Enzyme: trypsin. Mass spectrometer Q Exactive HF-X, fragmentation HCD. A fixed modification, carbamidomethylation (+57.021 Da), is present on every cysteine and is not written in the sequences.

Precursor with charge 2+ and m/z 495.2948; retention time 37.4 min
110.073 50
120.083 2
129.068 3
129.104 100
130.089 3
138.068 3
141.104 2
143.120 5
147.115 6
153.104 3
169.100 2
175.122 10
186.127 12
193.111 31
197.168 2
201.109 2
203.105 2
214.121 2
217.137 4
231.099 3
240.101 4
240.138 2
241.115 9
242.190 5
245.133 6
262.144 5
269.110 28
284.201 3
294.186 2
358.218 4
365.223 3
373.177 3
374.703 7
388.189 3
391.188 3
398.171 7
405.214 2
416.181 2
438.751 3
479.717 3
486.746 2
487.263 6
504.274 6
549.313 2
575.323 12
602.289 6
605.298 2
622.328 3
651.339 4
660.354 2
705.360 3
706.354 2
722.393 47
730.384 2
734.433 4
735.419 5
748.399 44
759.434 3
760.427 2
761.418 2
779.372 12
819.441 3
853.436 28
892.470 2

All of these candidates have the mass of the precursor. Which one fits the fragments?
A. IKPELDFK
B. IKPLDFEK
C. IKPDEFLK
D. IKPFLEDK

The answer is D.

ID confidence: high
Fragment assignments: y1-H2O 129.104 | y6 748.399 | y6^2+ 374.703 | y4 504.274 | y1 147.115 | b2 242.190 | y2 262.144 | y5 651.339 | y7^2+ 438.751 | y3 391.188 | y3-H2O 373.177 | y1-NH3 130.089 | immonium F 120.083 | y6-H2O 730.384
Probably mixed in: HMFGITER/2 at m/z 495.75, with y1 175.122 | b2 269.110 | y3 405.214 | b3 416.181 | y5 575.323 | y6 722.393 | y7 853.436